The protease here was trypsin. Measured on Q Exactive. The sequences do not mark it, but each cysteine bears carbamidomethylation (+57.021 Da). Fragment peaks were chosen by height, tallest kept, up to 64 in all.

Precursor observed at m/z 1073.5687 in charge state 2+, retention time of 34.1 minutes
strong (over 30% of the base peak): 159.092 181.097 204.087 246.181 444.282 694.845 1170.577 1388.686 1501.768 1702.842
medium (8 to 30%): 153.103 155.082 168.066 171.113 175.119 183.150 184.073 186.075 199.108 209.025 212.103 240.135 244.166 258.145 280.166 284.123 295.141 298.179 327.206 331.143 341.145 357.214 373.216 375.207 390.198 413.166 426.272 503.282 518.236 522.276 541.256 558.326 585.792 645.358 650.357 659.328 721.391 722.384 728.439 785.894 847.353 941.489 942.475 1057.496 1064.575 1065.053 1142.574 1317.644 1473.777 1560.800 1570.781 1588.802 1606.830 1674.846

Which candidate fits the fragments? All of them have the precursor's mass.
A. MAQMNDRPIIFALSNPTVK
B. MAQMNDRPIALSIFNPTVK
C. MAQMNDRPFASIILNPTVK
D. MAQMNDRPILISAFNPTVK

A, MAQMNDRPIIFALSNPTVK.

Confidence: 0.90
Identified fragments:
y4+: 444.28
b15+: 1702.84
b10+: 1170.58
int. PT-H2O: 181.10
b12+: 1388.69
b12++: 694.85
b13+: 1501.77
y2+: 246.18
a15+: 1674.85
b14+: 1588.80
b7+: 847.35
b11++: 659.33
int. NP: 212.10
int. PT: 199.11
a13+: 1473.78
y4-H2O+: 426.27
b3+: 331.14
y6+: 645.36
int. PTV-H2O: 280.17
b11+: 1317.64
b10++: 585.79
b9+: 1057.50
y5+: 558.33
y13++: 728.44
int. PT-CO: 171.11
parent-NH3++: 1065.05
a14+: 1560.80
b14-H2O++: 785.89
b14-H2O+: 1570.78
int. PTV: 298.18